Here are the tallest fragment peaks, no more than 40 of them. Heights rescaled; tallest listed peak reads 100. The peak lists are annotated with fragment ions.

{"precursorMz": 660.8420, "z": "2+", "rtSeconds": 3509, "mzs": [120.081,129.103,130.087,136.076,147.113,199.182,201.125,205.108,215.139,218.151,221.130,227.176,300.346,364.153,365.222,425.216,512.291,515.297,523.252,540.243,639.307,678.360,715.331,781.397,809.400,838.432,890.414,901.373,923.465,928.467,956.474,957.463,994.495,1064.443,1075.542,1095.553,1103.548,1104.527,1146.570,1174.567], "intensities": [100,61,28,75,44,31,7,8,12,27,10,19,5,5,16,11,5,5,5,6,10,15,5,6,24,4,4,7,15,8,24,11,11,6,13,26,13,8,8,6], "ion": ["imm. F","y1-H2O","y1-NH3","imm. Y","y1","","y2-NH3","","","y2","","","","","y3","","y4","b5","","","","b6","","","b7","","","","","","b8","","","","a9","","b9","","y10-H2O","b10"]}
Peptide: RSLSAYMFFAK
Estimated confidence: very high
Elemental formula: C62H93N15O15S; Theoretical neutral mass: 1319.6696 Da; Precursor error: -0.1 ppm; Explained intensity: 67%; Bond coverage: 6 of 10; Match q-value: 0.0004; Protein: High mobility group protein B1 (PF3D7_1202900, Q8I616); Neutral mass: 1319.669 Da
Probably co-isolated: ILTAGNLVDSYR/2 at m/z 661.36, with b2 at 227.18; y3 at 425.22; y4 at 540.24; y8 at 923.47; y9 at 994.50; y10 at 1095.55

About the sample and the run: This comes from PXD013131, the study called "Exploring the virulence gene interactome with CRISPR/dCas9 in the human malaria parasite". This one is from Plasmodium falciparum 3D7. Formaldehyde cross-linked ring-stage parasites, nuclear chromatin sonicated, anti-HA immunoprecipitation of dCas9-3HA, on-bead trypsin/LysC digestion, C18 StageTip desalting; nanoLC-MS/MS data-dependent label-free on Q Exactive HF-X. Recorded for this sample: strain: 3D7. Digestion: trypsin. Note that the data were acquired on Q Exactive HF-X with HCD fragmentation.